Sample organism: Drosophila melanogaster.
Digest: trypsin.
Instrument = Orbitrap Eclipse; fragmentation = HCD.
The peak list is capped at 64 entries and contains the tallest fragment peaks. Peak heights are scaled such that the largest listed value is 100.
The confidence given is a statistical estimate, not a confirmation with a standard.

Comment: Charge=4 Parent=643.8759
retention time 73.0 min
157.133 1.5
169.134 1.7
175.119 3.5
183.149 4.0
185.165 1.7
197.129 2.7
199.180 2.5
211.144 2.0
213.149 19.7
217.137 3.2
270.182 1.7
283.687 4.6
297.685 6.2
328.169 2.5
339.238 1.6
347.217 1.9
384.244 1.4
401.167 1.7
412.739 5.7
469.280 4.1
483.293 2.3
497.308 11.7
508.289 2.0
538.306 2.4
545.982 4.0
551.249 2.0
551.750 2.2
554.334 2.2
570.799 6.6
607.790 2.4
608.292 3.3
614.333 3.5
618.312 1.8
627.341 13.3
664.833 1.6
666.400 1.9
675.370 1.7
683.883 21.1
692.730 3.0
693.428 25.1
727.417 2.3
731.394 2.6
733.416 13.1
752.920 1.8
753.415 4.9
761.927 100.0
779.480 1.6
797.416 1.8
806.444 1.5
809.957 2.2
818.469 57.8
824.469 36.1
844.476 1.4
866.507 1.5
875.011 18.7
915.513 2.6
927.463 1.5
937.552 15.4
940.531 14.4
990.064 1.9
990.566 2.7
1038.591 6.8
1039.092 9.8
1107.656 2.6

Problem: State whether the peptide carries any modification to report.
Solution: No, none to report.

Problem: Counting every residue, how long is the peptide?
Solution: 23 residues.

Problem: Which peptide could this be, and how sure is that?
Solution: SAKPIPVMILGVLIGRKSYSWTR, 99%

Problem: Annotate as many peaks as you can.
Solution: 169.134 internal PV-CO; 175.119 y1; 183.149 internal PI-CO; 197.129 internal PV; 211.144 internal PI; 270.182 internal LGV; 297.685 b6 2+; 328.169 internal PVM; 339.238 internal KPI; 347.217 b7 2+; 412.739 b8 2+; 469.280 b9 2+; 497.308 b5; 508.289 y13 3+; 538.306 internal PIPVM; 545.982 y14 3+; 554.334 b11 2+; 570.799 y9 2+; 627.341 y10 2+; 675.370 y11-NH3 2+; 683.883 y11 2+; 692.730 y18 3+; 693.428 b7; 733.416 y12 2+; 752.920 y13-H2O 2+; 753.415 y13-NH3 2+; 761.927 y13 2+; 809.957 y14-NH3 2+; 818.469 y14 2+; 824.469 b8; 875.011 y15 2+; 927.463 y7; 937.552 b9; 940.531 y16 2+; 990.064 y17 2+; 990.566 y17 2+ M+1; 1038.591 y18 2+; 1039.092 y18 2+ M+1; 1107.656 b11

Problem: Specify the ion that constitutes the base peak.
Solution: m/z 761.927 represents y13 2+, namely the last 13 residues (GVLIGRKSYSWTR), charge 2+.

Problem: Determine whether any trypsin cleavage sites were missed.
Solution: It contains 2, located after R16 and K17.

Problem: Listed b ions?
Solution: b5, b6, b7, b8, b9 and b11.